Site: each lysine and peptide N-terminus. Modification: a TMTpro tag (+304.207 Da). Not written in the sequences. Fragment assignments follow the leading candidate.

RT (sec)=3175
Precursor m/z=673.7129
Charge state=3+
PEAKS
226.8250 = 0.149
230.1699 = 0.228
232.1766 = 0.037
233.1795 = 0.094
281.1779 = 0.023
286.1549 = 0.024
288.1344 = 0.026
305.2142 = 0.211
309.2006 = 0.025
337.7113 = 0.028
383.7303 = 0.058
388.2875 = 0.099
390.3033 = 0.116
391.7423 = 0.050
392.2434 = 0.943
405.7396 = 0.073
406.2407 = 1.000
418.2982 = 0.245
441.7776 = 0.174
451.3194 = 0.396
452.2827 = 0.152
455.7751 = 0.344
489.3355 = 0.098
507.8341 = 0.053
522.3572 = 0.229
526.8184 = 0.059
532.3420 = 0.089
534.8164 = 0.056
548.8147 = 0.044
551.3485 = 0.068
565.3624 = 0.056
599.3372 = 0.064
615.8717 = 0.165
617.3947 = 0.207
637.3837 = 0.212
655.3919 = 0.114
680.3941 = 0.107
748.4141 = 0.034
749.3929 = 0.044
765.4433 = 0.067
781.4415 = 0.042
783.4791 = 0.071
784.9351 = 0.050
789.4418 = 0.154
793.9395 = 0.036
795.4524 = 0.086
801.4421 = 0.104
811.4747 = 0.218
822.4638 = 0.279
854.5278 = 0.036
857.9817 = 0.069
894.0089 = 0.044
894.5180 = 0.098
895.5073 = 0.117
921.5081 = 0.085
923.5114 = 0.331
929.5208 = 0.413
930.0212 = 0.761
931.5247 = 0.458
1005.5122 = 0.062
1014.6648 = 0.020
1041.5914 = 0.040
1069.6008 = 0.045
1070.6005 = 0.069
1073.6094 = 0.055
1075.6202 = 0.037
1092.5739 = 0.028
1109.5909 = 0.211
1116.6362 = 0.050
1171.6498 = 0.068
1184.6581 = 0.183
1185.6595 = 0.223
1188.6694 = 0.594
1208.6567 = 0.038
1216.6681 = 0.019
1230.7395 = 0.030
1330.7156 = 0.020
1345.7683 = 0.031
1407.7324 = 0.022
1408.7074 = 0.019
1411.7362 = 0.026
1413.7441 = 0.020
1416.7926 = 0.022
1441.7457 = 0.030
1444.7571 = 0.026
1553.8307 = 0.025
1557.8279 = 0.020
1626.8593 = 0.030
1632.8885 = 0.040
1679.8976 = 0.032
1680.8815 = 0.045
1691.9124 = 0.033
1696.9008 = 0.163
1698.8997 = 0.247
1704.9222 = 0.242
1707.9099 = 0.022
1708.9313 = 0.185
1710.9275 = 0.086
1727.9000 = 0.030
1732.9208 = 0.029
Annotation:
451.3194: y1 +K
522.3572: y2 +A
637.3837: y3 +D
765.4433: y4 +Q
822.4638: y5 +G
923.5114: y6 +T
1109.5909: y7 +W
1208.6567: y8 +V
418.2982: b1 +I
489.3355: b2 +A
617.3947: b3 +Q
811.4747: b5 +GH
406.2407: b5++
455.7751: b6++ +V
548.8147: b7++ +W
599.3372: b8++ +T
749.3929: b11++ +GQD
748.4141: y4-NH3
1092.5739: y7-NH3
390.3033: a1
783.4791: a5
305.2142: cleaved tag
Matches: {"IAQGHVWTGQDAK": 0.99}
Modifications: only the fixed ones
Calculated monoisotopic mass: 2018.1195 Da
Precursor error: -1.3 ppm
Intensity explained: 35%
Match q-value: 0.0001
Neutral mass: 2018.117 Da
Residues the ladder does not order: G4-H5

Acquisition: Proteins were cut into peptides with trypsin. Instrument: Orbitrap Fusion Lumos.